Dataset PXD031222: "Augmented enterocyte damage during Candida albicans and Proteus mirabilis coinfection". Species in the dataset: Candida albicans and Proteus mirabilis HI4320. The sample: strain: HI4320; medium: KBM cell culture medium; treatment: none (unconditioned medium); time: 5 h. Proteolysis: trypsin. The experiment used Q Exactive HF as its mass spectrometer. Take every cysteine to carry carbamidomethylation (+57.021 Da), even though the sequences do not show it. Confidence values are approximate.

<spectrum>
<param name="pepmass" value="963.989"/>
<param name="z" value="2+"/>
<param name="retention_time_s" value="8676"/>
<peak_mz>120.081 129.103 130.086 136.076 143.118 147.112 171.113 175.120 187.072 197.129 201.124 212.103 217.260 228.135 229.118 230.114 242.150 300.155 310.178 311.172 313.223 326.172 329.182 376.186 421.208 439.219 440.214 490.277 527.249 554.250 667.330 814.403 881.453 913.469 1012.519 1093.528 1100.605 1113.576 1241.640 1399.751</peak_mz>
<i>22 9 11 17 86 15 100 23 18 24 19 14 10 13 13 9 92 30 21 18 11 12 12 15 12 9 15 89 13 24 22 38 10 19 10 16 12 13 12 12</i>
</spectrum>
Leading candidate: GLAVESEGATVVFLDEYK
Match probability: 99%
Next best: -
Elemental formula: C87H135N19O30; Intensity explained: 70%; Backbone bonds with an ion: 11 of 17; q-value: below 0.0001; Source protein: Arginine--tRNA ligase (argS, B4ETN5); Position in protein: 276-293; Species: Proteus mirabilis; Precursor neutral mass: 1925.963 Da
Fragment assignments: 147.112 y1, 310.178 y2, 439.219 y3, 554.250 y4, 667.330 y5, 913.469 y7, 1241.640 y11, 171.113 b2, 242.150 b3, 814.403 b9, 1113.576 b12, 129.103 y1-H2O, 130.086 y1-NH3, 421.208 y3-H2O, 143.118 a2, 187.072 internal EG, 201.124 internal TV, 212.103 internal GAT-H2O, 229.118 internal VE, 230.114 internal GAT, 300.155 internal AVE, 329.182 internal GATV, 376.186 internal FLD, 120.081 imm. F, 136.076 imm. Y